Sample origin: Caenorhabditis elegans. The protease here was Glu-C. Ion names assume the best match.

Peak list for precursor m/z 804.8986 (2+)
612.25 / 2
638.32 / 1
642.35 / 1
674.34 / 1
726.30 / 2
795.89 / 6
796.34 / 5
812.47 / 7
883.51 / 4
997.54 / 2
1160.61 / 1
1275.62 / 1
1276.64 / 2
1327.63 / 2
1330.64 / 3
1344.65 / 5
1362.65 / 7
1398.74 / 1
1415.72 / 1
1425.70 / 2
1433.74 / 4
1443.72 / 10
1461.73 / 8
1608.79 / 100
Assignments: y_5 (612.25) | y_6 +N (726.30) | b_7 (642.35) | b_9 +AV (812.47) | b_10 +A (883.51) | b_11 +N (997.54) | b_12 +Y (1160.61) | b_13 +D (1275.62) | b_13 2+ (638.32) | b_14 +S (1362.65) | b_15 +V (1461.73) | b_14-H2O (1344.65) | b_15-H2O (1443.72) | a_15 (1433.74) | precursor-H2O 2+ (795.89) | precursor (1608.79)
Proposed peptides:
1. IKSAGGQAVANYDSVE | 0.99
Modified residues: none; Elemental formula: C68H109N19O26; Calculated mass: 1607.7791 Da; Precursor error: +2.2 ppm; Bonds covered: 8 of 15; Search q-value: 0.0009; From protein: SCP2 domain-containing protein (dhs-28, Q21481); Position in protein: 60-75; Protein's organism: Caenorhabditis elegans; Observed mass: 1607.783 Da; Stretches of unproven order: I1-Q7, A8-V9